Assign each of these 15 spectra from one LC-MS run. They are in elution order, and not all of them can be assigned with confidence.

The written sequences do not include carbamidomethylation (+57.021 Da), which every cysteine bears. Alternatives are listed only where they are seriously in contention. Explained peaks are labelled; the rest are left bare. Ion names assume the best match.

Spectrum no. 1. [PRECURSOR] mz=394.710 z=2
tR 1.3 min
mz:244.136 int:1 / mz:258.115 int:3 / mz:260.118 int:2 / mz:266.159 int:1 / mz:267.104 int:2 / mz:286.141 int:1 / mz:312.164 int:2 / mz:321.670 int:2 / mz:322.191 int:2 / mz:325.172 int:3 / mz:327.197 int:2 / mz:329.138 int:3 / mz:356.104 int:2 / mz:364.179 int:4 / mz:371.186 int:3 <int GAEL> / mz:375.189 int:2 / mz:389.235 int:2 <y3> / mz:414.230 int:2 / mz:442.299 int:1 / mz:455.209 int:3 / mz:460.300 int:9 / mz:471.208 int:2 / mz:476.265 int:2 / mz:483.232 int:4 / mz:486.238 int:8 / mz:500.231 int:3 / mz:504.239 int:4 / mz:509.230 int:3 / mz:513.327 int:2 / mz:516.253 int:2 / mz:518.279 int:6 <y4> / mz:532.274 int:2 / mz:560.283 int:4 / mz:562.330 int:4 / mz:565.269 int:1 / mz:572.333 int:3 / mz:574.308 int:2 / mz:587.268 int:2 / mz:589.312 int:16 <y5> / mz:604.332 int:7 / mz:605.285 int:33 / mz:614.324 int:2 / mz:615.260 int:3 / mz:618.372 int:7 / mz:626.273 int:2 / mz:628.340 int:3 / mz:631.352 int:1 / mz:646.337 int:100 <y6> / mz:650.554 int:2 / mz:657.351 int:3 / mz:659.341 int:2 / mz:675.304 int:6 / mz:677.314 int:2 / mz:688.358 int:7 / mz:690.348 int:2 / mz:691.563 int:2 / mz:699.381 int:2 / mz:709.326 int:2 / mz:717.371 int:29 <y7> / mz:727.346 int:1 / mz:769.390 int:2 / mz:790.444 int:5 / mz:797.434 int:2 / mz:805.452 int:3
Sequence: AAGAELEK
Confidence in the match: medium, 80%
Other possibilities: other, very low, 20%

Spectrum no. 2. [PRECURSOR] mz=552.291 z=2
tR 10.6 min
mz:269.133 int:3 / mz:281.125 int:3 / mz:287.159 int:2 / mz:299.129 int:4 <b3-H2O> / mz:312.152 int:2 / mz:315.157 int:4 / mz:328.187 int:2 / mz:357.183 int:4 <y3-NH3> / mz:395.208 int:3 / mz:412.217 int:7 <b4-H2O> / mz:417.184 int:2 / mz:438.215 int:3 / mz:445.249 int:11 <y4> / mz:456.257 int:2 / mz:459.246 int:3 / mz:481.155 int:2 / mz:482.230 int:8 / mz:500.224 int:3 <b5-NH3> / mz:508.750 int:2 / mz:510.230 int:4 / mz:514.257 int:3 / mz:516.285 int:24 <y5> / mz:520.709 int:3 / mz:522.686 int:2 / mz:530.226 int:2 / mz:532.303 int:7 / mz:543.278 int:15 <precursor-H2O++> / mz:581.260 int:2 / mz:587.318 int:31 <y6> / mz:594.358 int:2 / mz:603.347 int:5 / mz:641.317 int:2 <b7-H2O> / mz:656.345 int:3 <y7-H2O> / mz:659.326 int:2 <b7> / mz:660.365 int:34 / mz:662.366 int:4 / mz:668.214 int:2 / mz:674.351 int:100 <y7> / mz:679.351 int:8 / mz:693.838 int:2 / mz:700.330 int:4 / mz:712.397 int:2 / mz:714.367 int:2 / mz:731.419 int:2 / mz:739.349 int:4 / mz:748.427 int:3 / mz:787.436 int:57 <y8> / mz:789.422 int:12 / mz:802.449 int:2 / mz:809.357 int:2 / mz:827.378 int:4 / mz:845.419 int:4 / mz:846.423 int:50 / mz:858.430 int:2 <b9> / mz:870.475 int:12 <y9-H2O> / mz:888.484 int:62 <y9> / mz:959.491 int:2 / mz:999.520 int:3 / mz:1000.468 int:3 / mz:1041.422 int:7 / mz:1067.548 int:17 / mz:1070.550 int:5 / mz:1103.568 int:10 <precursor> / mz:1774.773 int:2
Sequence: NTTLSAAAQAR
Confidence in the match: high, 99%
Other possibilities: n/a
Share of listed intensity explained: 58%
Backbone bonds with an ion: 7 of 10
Residues the ladder does not order: N1-T2, A8-Q9, A10-R11

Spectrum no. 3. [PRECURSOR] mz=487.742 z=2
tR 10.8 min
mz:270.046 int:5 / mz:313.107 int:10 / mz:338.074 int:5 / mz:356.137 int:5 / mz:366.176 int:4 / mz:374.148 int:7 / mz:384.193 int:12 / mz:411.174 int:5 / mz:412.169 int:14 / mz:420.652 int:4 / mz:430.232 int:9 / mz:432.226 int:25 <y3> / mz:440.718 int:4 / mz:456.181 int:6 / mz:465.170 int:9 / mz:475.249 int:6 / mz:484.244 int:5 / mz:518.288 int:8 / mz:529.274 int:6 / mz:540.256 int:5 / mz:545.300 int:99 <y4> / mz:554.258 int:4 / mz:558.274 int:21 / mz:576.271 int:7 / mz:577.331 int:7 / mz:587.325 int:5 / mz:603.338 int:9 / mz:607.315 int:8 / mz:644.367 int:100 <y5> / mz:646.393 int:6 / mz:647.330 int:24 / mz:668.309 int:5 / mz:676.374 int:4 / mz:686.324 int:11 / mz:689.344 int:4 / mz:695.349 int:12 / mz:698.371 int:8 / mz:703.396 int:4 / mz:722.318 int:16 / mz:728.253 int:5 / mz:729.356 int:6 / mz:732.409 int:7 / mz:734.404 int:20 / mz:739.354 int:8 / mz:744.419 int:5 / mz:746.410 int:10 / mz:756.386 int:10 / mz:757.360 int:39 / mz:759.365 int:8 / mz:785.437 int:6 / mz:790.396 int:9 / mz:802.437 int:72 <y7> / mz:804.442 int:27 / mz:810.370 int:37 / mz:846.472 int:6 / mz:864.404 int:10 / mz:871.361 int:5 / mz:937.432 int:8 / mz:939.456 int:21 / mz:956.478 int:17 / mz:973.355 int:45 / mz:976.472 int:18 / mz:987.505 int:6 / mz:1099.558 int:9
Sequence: GDGTVLQER
Confidence in the match: low, 60%
Other possibilities: other, low, 40%

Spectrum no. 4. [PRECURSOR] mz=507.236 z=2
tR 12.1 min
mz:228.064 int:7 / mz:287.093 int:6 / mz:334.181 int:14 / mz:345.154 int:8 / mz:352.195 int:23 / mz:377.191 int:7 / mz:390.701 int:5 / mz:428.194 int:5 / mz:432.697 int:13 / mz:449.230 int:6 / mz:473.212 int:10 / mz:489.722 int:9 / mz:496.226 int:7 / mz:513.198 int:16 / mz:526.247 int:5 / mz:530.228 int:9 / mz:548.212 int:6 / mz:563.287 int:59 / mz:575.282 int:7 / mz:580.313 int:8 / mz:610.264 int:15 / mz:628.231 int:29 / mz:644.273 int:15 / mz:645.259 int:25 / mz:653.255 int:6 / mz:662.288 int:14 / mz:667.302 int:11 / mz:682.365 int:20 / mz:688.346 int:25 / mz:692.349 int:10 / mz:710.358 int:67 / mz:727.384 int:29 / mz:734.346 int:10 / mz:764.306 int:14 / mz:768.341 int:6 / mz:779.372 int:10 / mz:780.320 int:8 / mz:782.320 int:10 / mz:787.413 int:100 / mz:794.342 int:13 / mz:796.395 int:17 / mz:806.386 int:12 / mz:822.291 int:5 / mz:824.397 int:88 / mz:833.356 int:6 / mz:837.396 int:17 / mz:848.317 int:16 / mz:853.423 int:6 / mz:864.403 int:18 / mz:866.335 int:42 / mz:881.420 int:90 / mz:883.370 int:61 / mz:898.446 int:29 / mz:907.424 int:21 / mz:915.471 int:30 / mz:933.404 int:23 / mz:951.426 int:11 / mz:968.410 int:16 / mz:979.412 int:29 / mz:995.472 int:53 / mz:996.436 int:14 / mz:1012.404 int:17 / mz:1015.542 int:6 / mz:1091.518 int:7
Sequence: not identified

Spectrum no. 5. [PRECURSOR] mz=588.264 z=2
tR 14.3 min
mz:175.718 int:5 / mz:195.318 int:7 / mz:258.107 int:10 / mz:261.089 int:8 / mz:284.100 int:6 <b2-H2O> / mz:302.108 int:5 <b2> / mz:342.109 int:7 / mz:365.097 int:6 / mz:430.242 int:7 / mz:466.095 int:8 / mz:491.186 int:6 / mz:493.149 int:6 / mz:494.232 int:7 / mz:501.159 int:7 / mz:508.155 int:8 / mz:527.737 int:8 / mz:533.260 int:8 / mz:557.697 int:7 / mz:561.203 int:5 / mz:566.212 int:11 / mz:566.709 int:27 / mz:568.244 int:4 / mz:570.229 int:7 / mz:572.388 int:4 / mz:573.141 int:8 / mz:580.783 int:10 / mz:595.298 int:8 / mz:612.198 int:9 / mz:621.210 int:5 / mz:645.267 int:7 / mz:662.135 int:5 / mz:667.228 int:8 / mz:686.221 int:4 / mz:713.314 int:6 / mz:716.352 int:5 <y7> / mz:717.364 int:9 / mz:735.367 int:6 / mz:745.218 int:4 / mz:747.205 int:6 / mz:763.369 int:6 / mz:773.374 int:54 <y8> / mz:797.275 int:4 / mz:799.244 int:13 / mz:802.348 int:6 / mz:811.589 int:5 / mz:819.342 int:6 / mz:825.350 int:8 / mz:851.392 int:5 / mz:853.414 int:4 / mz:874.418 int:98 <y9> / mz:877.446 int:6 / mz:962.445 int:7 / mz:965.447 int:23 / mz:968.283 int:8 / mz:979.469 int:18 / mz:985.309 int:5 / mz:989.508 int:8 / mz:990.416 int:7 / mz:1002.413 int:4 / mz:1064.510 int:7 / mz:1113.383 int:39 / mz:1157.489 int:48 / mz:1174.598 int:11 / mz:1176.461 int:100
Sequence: DWTGPNAAESK
Confidence in the match: low, 40%
Other possibilities: other, low, 60%

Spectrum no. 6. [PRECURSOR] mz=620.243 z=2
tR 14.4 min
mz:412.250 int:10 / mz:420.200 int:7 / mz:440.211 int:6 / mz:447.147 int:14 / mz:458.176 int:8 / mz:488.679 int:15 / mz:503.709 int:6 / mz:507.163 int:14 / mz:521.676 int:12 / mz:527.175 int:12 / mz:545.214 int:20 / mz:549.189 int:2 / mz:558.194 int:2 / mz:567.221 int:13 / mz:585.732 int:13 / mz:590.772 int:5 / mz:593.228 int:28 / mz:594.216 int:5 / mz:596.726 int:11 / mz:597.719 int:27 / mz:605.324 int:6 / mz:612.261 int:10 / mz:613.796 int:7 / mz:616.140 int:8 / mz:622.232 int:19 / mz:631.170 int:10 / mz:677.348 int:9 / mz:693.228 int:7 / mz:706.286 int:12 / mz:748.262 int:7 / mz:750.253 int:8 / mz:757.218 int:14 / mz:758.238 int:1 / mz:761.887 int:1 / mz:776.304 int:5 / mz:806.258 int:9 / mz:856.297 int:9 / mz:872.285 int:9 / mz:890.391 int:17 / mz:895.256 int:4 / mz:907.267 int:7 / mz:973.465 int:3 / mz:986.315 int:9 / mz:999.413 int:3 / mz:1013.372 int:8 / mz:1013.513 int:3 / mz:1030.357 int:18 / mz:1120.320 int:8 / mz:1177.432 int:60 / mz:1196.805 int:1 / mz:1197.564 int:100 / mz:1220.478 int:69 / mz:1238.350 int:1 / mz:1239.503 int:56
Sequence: unidentified

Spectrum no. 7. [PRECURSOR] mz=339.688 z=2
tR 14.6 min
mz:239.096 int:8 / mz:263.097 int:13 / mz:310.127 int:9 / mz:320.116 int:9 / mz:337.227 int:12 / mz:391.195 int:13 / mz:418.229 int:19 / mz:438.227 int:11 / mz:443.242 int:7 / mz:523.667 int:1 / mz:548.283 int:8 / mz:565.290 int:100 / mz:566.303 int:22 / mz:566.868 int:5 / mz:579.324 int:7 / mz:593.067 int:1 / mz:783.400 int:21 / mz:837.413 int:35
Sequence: unassigned

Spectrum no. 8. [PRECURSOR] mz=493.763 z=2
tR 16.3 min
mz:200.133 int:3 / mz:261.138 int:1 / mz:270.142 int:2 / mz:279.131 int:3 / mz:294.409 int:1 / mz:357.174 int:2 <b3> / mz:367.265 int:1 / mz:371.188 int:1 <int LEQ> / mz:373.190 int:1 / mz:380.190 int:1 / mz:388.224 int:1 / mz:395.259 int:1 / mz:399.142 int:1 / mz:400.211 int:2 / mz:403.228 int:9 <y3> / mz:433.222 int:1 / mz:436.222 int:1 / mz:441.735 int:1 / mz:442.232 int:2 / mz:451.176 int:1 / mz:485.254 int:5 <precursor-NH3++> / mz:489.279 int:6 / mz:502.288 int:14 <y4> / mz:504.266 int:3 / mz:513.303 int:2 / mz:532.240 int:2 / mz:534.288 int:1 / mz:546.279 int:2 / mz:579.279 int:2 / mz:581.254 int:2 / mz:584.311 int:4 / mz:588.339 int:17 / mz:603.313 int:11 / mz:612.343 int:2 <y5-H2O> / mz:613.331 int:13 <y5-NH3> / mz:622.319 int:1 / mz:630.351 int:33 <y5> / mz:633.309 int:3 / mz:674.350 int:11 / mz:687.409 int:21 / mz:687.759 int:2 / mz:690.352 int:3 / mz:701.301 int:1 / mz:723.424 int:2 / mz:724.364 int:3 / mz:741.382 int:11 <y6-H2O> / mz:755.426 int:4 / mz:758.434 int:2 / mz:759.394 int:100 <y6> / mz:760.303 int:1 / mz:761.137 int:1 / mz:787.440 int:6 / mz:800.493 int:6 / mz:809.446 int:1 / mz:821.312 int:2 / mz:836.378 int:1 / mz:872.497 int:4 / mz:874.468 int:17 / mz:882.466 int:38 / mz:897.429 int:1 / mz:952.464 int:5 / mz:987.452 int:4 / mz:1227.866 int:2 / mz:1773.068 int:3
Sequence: NLEQVVER
Confidence in the match: medium, 80%
Other possibilities: other, very low, 20%

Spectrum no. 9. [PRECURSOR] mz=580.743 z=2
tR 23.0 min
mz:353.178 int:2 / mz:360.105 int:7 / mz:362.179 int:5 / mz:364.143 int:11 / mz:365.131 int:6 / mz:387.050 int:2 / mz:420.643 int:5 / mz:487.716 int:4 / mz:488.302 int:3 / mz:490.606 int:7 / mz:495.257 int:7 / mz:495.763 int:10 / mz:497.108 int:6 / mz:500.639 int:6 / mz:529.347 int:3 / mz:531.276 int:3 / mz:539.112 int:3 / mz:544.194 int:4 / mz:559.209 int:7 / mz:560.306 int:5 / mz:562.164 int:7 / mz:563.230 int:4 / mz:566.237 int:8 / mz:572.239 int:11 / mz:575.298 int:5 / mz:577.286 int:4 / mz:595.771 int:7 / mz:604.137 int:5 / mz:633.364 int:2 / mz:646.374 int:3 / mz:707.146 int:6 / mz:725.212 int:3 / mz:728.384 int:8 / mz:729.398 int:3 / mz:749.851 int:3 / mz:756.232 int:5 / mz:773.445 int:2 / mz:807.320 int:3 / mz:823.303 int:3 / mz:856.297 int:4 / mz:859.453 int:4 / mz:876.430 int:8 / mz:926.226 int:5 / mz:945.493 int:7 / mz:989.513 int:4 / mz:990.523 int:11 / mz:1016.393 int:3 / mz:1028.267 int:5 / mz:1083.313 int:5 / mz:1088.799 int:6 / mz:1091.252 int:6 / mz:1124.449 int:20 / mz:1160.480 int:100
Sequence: unknown

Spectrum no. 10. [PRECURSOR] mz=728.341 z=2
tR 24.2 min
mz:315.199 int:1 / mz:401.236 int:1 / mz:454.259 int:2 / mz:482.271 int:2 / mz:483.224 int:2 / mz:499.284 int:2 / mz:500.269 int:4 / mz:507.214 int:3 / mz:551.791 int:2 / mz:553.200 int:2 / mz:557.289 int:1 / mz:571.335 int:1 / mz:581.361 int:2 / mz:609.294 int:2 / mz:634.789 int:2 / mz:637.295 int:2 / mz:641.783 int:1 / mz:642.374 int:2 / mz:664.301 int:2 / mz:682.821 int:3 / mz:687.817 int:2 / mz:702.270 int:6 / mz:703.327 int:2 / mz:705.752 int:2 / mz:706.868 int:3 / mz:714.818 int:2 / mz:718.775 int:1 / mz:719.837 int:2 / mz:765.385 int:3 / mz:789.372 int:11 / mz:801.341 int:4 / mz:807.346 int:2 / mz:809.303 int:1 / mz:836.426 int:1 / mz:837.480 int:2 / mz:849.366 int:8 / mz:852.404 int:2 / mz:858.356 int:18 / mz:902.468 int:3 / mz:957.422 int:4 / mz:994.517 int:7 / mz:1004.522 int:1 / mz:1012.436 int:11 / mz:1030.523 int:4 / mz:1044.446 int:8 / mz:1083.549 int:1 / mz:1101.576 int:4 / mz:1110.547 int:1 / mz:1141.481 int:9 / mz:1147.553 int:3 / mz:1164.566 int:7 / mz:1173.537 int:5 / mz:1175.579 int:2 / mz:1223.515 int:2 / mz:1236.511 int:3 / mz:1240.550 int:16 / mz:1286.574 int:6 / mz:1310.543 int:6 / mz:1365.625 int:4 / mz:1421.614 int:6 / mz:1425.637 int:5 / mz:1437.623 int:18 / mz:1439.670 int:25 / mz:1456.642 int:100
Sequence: unidentified

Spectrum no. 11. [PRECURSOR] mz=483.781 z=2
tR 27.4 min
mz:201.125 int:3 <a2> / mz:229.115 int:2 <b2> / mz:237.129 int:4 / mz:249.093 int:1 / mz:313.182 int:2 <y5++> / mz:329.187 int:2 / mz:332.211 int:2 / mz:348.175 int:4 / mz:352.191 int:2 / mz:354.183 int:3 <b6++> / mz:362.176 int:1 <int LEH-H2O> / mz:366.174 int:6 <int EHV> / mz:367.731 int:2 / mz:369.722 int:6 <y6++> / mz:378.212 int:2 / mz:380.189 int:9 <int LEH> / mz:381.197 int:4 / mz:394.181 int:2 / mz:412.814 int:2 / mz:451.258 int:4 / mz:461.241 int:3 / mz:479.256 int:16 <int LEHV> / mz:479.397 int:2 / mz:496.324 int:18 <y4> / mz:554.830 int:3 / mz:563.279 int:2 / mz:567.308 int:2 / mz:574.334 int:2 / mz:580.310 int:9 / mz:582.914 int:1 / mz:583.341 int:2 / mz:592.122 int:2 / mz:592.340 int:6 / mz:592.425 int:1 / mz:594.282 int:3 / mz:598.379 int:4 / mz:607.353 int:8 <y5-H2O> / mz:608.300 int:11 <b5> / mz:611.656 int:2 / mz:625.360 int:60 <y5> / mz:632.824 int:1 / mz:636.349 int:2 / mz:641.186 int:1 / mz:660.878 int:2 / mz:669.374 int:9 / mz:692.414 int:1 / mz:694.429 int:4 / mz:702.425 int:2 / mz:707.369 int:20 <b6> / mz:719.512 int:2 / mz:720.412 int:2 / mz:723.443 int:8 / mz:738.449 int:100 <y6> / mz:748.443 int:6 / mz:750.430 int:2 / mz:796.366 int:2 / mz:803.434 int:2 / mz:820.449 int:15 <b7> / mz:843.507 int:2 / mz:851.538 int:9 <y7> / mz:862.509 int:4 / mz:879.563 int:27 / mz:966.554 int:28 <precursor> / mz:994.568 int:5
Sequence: DLLEHVLK
Confidence in the match: fairly high, 95%
Other possibilities: n/a
Share of listed intensity explained: 66%
Backbone bonds with an ion: 7 of 7
Residues the ladder does not order: none

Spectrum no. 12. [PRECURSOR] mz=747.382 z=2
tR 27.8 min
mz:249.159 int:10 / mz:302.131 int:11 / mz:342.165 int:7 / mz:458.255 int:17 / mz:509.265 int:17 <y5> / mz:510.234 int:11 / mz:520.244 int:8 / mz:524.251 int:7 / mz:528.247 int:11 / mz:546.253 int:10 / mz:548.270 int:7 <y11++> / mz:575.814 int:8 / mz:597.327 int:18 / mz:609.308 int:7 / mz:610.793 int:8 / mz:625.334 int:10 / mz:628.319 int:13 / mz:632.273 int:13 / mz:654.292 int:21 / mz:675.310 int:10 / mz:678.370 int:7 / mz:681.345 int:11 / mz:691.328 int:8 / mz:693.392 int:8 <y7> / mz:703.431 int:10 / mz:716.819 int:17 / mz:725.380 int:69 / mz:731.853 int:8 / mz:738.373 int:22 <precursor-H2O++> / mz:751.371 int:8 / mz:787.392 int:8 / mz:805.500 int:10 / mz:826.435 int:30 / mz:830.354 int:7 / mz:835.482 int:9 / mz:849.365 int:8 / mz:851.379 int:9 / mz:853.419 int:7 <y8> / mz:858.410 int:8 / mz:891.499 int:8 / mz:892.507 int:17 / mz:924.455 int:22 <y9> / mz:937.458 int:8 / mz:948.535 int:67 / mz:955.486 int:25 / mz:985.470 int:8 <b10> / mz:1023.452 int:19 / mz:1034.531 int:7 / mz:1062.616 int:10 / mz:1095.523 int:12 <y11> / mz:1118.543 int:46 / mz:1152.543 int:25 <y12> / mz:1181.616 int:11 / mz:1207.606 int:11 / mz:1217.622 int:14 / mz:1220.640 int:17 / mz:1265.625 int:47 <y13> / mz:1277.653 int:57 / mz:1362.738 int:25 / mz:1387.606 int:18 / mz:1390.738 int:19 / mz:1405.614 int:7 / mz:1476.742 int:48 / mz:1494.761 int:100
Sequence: LDIGGNACALGAAYK
Confidence in the match: fairly high, 85%
Other possibilities: other, very low, 15%
Share of listed intensity explained: 15%
Backbone bonds with an ion: 7 of 14
Residues the ladder does not order: L1-D2, G5-N6, A9-L10, G11-K15

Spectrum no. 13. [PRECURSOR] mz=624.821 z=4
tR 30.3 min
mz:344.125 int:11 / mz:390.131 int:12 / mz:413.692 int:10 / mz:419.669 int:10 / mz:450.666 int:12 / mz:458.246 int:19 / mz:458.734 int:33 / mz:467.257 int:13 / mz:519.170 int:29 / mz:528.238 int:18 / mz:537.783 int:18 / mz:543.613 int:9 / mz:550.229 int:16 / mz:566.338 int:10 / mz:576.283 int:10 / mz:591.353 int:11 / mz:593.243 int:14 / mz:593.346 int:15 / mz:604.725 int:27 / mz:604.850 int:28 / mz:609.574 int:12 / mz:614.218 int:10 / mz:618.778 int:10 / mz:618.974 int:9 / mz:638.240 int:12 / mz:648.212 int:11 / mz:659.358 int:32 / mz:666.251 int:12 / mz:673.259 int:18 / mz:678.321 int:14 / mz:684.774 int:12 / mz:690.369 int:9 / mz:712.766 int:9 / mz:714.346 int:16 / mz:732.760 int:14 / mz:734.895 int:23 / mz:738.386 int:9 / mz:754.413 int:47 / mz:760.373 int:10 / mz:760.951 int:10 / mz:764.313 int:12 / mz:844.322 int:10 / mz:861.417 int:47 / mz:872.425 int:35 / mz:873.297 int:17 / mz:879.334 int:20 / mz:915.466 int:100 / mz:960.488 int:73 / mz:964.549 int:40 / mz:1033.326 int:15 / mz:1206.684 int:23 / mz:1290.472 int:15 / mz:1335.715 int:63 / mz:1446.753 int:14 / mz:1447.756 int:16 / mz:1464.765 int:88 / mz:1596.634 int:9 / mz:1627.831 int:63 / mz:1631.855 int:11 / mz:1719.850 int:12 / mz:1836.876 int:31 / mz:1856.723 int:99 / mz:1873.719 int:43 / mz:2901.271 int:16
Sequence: unidentified
Seems to contain ions of: EDYEENKPIYSMIIK (3+), giving 591.353: y5, 754.413: y6, 964.549: y8, 1206.684: y10, 1627.831: y13

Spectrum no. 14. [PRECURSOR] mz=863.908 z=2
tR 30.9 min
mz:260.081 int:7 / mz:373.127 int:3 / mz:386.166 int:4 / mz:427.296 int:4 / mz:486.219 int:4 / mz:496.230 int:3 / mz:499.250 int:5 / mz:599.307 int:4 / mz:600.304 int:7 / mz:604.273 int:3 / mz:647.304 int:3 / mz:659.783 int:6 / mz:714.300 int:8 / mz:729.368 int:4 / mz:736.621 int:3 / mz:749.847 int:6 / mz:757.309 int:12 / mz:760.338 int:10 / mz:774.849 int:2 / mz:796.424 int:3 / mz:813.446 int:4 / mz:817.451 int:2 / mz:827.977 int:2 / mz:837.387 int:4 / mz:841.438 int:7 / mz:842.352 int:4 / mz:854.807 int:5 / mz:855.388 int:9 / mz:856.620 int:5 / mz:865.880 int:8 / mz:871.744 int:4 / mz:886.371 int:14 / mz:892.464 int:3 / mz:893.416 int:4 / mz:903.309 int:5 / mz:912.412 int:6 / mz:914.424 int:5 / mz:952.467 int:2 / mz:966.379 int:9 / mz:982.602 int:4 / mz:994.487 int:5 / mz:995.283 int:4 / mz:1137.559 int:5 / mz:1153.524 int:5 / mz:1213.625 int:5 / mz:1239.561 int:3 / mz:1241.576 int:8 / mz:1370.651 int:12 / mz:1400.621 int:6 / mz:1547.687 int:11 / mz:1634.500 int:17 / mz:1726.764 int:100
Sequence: no confident match

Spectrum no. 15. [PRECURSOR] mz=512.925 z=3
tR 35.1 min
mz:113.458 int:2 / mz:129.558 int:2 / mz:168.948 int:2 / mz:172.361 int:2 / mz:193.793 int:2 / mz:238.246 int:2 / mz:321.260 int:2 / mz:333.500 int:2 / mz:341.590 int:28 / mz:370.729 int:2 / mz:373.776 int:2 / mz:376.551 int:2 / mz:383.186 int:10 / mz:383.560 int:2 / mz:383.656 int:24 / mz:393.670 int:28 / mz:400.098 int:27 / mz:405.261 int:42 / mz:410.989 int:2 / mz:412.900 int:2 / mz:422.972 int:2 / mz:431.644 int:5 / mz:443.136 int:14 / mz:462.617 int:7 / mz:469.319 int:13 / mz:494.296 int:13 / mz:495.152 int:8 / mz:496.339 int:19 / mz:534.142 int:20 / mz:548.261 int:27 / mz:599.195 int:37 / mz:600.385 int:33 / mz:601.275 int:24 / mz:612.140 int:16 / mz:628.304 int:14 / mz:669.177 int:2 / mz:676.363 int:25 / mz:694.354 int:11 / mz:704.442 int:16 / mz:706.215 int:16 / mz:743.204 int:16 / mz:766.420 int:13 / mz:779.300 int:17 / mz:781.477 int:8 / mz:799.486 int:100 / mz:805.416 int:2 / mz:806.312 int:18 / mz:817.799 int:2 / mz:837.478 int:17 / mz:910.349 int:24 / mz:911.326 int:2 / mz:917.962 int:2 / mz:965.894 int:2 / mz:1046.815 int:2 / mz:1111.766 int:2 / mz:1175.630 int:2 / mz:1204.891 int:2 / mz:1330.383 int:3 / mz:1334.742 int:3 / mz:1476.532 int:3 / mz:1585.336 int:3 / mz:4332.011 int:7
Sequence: none found

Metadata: Sample origin: Periconia digitata. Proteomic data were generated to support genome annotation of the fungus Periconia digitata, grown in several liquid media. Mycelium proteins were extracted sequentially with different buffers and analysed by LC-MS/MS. Sample conditions: strain: Y3 (CNCM I-4278); material: mycelium. The peptides result from digestion with trypsin. The data come from timsTOF Pro.